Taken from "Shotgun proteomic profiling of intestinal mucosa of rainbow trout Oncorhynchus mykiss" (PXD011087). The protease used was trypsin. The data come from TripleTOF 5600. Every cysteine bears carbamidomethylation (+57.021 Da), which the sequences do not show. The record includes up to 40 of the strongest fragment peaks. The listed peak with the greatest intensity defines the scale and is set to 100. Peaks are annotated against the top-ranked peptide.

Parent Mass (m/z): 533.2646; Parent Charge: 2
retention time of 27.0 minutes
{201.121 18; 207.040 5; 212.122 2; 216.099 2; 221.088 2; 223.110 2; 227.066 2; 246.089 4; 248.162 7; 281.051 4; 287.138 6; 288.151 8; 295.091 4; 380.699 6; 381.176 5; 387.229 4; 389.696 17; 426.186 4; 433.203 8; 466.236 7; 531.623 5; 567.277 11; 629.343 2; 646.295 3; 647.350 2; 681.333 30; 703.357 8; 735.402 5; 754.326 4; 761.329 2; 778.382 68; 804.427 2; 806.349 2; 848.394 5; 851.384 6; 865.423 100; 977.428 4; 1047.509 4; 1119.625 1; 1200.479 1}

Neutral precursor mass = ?
1064.515 Da, the result of (m/z minus 1.00728) times 2.

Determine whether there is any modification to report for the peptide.
No modification to report.

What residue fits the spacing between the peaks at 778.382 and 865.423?
Peak-to-peak difference 87.041; matches serine (S), residue mass 87.032.

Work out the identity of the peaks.
y3 at 466.236; y4 at 567.277; y5 at 681.333; y6 at 778.382; y6²⁺ at 389.696; y7 at 865.423; y7²⁺ at 433.203; b2 at 201.121; b3 at 288.151; y6-NH3²⁺ at 381.176; y7-NH3 at 848.394

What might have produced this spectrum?
SLSPNTQYR, 90%